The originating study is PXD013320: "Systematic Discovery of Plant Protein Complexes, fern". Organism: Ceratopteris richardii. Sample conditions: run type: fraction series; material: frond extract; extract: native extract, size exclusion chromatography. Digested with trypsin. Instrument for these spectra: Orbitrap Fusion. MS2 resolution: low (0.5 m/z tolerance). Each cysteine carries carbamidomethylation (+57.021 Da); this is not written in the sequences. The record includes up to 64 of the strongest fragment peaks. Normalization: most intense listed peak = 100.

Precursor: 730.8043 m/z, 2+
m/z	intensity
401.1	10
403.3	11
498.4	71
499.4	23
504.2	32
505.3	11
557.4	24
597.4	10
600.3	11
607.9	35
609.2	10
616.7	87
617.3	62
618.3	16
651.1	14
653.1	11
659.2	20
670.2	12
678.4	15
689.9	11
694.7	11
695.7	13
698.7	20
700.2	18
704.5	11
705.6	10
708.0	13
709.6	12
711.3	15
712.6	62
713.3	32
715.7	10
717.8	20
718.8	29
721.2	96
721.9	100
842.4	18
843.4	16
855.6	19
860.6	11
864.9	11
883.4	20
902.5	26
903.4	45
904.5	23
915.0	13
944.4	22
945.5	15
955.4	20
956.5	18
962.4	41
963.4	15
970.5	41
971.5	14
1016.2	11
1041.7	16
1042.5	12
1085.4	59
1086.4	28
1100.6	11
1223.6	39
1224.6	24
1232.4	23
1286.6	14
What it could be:
1. DLFDSM(+15.99)DDW(+31.99)LR (confidence 0.85)
Modified residues: oxidation on M6 and dioxidation on W9
Chemical formula: C62H89N15O24S
Calculated monoisotopic mass: 1459.5926 Da
Precursor mass error: +1.0 ppm
Bond coverage: 6 of 10
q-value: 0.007
Precursor neutral mass: 1459.594 Da
Peak labels:
883.4	y6+
970.5	y7+
1085.4	y8+
1232.4	y9+
616.7	y9++
955.4	b8+
1286.6	b10+
721.9	parent-H2O++
971.5	y7+ iso1
1086.4	y8+ iso1